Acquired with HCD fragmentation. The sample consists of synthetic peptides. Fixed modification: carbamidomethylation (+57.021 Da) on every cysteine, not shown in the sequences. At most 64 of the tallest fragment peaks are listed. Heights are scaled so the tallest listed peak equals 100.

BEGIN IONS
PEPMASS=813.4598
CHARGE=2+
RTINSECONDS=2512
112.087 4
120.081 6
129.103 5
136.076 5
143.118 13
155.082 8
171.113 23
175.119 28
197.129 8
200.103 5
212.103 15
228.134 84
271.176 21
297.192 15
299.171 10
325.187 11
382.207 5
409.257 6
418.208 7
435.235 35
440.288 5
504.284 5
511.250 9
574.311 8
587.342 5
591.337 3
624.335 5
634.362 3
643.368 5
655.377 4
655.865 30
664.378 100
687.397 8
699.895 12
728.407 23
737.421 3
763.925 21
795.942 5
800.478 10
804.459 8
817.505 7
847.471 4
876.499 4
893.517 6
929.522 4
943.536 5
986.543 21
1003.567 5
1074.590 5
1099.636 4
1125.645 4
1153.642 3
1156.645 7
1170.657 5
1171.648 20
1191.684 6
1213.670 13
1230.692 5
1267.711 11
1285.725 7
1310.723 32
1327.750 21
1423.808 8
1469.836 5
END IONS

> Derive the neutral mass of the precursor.
It comes to 1624.905 Da, via (m/z − 1.00728) × 2.

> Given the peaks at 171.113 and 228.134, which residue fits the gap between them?
The residue mass of glycine (G) is 57.021, which matches the gap of 57.021.

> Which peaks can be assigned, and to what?
112.087 Imm-R-NH3 | 136.076 Imm-Y | 143.118 a2 | 155.082 int PG | 171.113 b2 | 175.119 y1 | 200.103 int AGA | 212.103 int PGG | 228.134 b3 | 271.176 a4 | 299.171 b4 | 325.187 int PGGL | 382.207 int PGGLG | 418.208 y3-NH3 | 435.235 y3 | 511.250 int PGGLGE | 574.311 y4-NH3 | 587.342 y10(2+) | 591.337 y4 | 655.377 y12-H2O(2+) | 655.865 y12-NH3(2+) | 664.378 y12(2+) | 687.397 y5-NH3 | 699.895 y13(2+) | 728.407 y14(2+) | 763.925 y15(2+) | 800.478 y6-NH3 | 804.459 precursor-H2O(2+) | 817.505 y6 | 929.522 y7-NH3 | 986.543 y8-NH3 | 1003.567 y8 | 1099.636 y9-NH3 | 1156.645 y10-NH3 | 1191.684 b13 | 1213.670 y11-NH3 | 1230.692 y11 | 1310.723 y12-NH3 | 1327.750 y12

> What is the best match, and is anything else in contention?
1. VAGAPGGLGELLRPYR, 99%

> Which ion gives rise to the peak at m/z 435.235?
m/z 435.235 is assigned as y3, that is, the last 3 residues (PYR), charge 1+.

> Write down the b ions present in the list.
b2, b3, b4 and b13.

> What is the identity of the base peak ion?
The ion y12(2+) accounts for m/z 664.378: the last 12 residues (PGGLGELLRPYR), charge 2+.

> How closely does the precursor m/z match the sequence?
Compared with the calculated m/z (813.4597), the error amounts to +0.1 ppm.